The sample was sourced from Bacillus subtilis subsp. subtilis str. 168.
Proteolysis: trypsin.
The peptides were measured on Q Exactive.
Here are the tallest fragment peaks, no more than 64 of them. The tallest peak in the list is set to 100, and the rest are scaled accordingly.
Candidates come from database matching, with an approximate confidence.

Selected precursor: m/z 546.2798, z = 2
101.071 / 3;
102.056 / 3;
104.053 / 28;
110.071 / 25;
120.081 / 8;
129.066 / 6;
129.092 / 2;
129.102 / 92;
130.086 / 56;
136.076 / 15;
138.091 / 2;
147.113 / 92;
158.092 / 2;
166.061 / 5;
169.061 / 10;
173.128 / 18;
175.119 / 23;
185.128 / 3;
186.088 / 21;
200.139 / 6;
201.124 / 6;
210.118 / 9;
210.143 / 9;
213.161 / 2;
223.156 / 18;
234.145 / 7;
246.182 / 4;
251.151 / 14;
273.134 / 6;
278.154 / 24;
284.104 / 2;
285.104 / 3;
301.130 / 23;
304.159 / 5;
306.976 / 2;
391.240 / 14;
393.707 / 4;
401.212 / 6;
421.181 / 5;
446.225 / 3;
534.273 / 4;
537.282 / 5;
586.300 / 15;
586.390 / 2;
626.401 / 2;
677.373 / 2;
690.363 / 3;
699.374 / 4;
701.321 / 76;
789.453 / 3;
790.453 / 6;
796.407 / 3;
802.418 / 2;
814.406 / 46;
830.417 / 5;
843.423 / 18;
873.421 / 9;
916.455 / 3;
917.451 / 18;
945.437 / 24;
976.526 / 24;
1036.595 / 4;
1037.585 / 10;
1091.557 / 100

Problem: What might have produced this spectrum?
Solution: DGVRGTDLMK
P(correct): 0.99

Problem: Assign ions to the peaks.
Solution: Imm-M at 104.053, y1-18 at 129.102, y1-17 at 130.086, y1 at 147.113, y2 at 278.154, y5^2 at 304.159, y3 at 391.240, b6 at 586.300, b7 at 701.321, y7-18 at 802.418, b8 at 814.406, y9 at 976.526, prec at 1091.557

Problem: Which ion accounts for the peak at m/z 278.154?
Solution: Ion y2 is the peak at m/z 278.154: the last 2 residues (MK), charge 1+.